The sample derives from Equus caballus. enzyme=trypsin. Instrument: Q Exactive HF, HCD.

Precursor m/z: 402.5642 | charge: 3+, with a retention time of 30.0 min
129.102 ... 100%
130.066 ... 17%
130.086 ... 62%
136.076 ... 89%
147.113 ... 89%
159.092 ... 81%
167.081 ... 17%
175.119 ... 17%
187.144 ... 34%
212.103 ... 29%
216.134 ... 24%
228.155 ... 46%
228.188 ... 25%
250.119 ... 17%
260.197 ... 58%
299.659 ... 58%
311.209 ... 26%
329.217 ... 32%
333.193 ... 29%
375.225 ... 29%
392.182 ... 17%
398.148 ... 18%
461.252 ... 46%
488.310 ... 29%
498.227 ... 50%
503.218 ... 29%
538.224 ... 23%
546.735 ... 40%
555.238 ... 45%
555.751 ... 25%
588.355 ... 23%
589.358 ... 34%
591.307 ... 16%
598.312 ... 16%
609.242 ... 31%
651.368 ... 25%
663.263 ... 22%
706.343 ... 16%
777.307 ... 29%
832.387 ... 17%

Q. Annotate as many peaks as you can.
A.
m/z 129.10: y1-H2O
m/z 130.09: y1-NH3
m/z 136.08: imm Y
m/z 147.11: y1
m/z 216.13: b2
m/z 260.20: y2
m/z 311.21: b3-H2O
m/z 329.22: b3
m/z 375.23: y3
m/z 392.18: internal-YLD
m/z 488.31: y4
m/z 651.37: y5

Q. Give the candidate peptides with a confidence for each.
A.
1. SKLPEYLDIK	0.99